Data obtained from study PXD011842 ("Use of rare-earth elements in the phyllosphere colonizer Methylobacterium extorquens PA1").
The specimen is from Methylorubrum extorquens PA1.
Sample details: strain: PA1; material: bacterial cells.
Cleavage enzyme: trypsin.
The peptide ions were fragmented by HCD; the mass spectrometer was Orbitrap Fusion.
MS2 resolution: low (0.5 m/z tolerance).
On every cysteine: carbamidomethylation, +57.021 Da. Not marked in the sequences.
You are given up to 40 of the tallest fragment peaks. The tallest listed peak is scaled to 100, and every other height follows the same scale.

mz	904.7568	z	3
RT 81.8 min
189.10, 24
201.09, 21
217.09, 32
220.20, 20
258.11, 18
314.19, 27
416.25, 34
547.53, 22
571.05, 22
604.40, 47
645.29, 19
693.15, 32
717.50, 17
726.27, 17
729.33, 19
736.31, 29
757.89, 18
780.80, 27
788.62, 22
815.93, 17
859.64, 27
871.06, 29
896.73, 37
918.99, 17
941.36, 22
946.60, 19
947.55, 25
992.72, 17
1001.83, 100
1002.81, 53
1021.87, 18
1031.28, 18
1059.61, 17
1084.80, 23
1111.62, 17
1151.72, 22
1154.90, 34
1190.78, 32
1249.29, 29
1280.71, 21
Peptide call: SESEYDPFGAAHSSTSISAALGMAVAR [fairly high]
Modifications: none
Elemental formula: C115H178N32O42S
Monoisotopic mass: 2711.2497 Da
Mass error: -0.4 ppm
Explained intensity: 34%
Bonds covered: 9 of 26
Protein match: 1-deoxy-D-xylulose-5-phosphate synthase (dxs, A0A2N9ATQ0)
Taxon: Methylorubrum extorquens
Ion assignments:
416.25,y4
547.53,y5
604.40,y6
717.50,y7
788.62,y8
859.64,y9
946.60,y10
1001.83,y21++
217.09,b2
992.72,y21-H2O++
189.10,a2